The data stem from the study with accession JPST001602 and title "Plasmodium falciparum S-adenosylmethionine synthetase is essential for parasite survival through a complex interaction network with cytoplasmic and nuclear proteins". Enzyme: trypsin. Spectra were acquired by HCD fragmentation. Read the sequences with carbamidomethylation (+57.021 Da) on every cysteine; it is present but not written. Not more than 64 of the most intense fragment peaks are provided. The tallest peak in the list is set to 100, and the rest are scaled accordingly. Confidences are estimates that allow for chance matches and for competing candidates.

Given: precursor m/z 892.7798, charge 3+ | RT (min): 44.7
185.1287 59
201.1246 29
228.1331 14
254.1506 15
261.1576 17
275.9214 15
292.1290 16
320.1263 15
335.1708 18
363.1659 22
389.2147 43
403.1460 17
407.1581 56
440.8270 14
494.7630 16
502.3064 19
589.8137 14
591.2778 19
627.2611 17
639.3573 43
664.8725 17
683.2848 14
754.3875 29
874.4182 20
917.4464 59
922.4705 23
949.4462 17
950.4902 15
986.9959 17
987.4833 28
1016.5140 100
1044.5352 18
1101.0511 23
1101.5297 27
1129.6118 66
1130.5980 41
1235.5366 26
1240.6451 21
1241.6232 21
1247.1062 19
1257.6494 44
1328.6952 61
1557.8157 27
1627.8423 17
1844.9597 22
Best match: LASGFDLEDTADLAQIVYDHINQK
Match probability: 99%
Elemental formula: C118H182N30O41
Measured neutral mass: 2675.318 Da
Peak labels:
185.13	b_2
228.13	int IN
254.15	b_3-H2O
292.13	int SGF
320.13	int GFD
363.17	int ASGF
389.21	y_3
403.15	int DTAD
407.16	int SGFD
502.31	y_4
591.28	b_6
639.36	y_5
754.39	y_6
917.45	y_7
922.47	y_16++
987.00	y_17++
1016.51	y_8
1101.05	y_19++
1129.61	y_9
1235.54	b_12
1240.65	y_10-NH3
1257.65	y_10
1328.70	y_11
1627.84	y_14